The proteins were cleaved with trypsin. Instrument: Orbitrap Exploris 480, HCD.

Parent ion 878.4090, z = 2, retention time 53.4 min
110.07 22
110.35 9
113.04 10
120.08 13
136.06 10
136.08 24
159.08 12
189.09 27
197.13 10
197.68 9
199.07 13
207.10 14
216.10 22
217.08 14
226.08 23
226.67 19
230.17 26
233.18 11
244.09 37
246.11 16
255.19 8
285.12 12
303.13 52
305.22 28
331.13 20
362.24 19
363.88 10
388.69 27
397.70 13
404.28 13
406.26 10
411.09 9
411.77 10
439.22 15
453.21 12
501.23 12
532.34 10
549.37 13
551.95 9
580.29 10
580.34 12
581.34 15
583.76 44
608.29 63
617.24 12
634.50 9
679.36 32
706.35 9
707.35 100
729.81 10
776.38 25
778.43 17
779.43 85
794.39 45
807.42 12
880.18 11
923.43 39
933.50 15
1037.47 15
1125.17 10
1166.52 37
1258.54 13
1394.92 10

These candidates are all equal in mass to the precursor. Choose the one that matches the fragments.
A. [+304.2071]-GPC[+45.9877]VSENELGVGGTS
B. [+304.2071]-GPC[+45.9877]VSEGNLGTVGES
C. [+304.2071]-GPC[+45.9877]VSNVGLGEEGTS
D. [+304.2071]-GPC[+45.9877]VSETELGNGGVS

Candidate A. Count the b and y ions that match: 8 for A, 6 for B, 5 for C and 5 for D.

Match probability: 0.99
Labelled peaks: 189.09 = y2-18; 207.10 = y2; 216.10 = int. GGT; 246.11 = y3-18; 303.13 = y4-18; 305.22 = tag ion; 331.13 = int. SEN; 362.24 = b1; 580.29 = a3; 608.29 = b3; 679.36 = a4; 707.35 = b4; 776.38 = b5-18; 794.39 = b5; 923.43 = b6; 1037.47 = b7; 1166.52 = b8